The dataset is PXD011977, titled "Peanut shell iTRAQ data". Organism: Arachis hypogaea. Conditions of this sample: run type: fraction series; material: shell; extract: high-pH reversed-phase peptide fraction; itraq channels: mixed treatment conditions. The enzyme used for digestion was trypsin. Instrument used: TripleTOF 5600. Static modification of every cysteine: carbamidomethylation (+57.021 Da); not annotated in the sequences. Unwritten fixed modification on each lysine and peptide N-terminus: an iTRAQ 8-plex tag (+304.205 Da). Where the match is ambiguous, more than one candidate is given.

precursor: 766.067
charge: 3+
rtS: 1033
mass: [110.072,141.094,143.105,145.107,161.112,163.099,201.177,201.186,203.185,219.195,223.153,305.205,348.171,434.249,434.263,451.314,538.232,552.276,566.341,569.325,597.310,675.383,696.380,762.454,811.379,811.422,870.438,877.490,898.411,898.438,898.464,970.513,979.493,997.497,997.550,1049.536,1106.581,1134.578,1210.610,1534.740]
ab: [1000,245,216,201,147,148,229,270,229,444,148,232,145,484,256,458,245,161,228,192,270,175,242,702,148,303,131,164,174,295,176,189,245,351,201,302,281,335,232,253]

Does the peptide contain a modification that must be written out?
Yes. Reportable: deamidation on N4.

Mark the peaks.
451.31	y1+ +K
566.34	y2+ +D
762.45	y4+ +PV
877.49	y5+ +D
1049.54	y7+ +GD
434.25	b1+ +E
597.31	b2+ +Y
696.38	b3+ +V
811.42	b4+ +N[+0.9840]
898.44	b5+ +S
997.50	b6+ +V
1134.58	b7+ +H
1534.74	b11+
979.49	b6-H2O+
569.33	a2+
870.44	a5+
110.07	imm. H

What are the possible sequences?
EYVN[+0.9840]SVHIGDDPVDK (confidence 0.95)

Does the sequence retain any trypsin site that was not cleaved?
No missed cleavages.

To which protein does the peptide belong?
G3BP-like protein (Ahy_A06g027802, A0A445CPT4), residues 156 to 170 (shared; other genes: 1).